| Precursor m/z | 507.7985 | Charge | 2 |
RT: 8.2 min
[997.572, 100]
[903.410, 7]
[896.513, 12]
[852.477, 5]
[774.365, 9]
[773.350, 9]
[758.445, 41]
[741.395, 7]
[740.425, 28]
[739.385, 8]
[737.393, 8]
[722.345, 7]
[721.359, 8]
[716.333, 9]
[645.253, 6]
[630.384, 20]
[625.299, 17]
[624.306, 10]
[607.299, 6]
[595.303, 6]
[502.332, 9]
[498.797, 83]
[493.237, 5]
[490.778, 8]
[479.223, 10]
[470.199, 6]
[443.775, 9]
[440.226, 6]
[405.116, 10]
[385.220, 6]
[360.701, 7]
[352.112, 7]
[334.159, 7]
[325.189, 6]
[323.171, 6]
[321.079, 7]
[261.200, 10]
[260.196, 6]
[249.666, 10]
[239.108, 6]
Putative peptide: QKQQEIIK (0.99)
Bond coverage: 5 of 7
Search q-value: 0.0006
Protein's organism: Flavobacterium johnsoniae
Observed mass: 1013.582 Da
Order not fixed by the main ion series: E5-I6, I7-K8
Peak identities:
260.196 → y(2)
385.220 → b(3)
443.775 → y(7)++
498.797 → p-H2O++
502.332 → y(4)
624.306 → b(5)-H2O
625.299 → b(5)-NH3
630.384 → y(5)
737.393 → b(6)-H2O
740.425 → y(6)-H2O
758.445 → y(6)

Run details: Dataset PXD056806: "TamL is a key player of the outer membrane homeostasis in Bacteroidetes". This one is from Flavobacterium johnsoniae. Recorded for this sample: medium: CYE medium. Protease used: trypsin. MS/MS acquired on timsTOF Pro.